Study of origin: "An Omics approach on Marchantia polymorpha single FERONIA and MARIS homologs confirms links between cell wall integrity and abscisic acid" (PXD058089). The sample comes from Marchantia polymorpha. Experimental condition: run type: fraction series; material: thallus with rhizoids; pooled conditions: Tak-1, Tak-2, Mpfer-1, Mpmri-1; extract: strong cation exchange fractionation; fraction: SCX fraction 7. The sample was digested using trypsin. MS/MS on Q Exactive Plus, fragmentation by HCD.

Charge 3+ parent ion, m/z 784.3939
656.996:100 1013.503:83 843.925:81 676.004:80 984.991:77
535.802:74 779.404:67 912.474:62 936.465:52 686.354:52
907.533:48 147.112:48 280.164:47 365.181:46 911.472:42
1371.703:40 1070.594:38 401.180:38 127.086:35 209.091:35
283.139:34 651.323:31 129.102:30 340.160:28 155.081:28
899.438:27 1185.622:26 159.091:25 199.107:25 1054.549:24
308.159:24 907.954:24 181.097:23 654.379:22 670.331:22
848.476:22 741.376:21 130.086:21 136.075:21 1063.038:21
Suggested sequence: EPVGPGQESVWDYPRPPALEK
Assignment confidence: 99%
Monoisotopic mass: 2350.1594 Da
Precursor mass error: +0.2 ppm
Explained intensity: 77%
Bonds covered: 14 of 20
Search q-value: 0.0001
Species: Marchantia polymorpha
Measured neutral mass: 2350.160 Da
Fragment matches:
ion	m/z
int GP-28	127.09
y1-18	129.10
y1-17	130.09
Y immonium	136.08
y1	147.11
int GP	155.08
W immonium	159.09
a2	199.11
b2-18	209.09
int PGQ	283.14
b3-18	308.16
int GPGQ	340.16
b4-18	365.18
int VWD	401.18
y9(2+)	535.80
y6	654.38
y18(3+)	676.00
y11(2+)	686.35
y20(3+)	741.38
y13(2+)	779.40
y14(2+)	843.93
y15-17(2+)	899.44
y8	907.53
y15(2+)	907.95
y16(2+)	936.47
y17(2+)	984.99
y18(2+)	1013.50
y19(2+)	1063.04
y9	1070.59
y10	1185.62
y11	1371.70